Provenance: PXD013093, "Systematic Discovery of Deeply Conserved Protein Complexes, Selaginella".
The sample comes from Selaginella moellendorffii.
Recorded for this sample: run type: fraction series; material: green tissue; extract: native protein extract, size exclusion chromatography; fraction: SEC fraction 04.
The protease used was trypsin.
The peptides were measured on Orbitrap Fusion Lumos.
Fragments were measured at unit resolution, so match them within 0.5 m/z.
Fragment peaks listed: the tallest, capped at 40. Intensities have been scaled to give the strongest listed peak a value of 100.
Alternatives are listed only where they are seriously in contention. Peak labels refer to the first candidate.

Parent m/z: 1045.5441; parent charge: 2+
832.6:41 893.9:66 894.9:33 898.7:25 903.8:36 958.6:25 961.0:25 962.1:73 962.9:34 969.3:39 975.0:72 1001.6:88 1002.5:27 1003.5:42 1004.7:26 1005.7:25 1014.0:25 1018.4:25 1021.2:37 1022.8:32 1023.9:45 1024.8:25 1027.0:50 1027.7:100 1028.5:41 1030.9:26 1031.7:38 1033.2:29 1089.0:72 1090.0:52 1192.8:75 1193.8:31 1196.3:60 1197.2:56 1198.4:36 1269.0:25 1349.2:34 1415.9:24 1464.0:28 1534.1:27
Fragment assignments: 1192.8: y12; 832.6: y8; 903.8: y9; 1193.8: y12 M+1; 1464.0: y15; 898.7: b9
Potential peptides:
1. LVGDLEDGVFAAASSTPVVSR | high, 90%
Chemical formula: C91H148N24O32
Monoisotopic mass: 2089.0691 Da
Order not shown by the fragments: L1-E6, D7-V9, F10-A12, S14-R21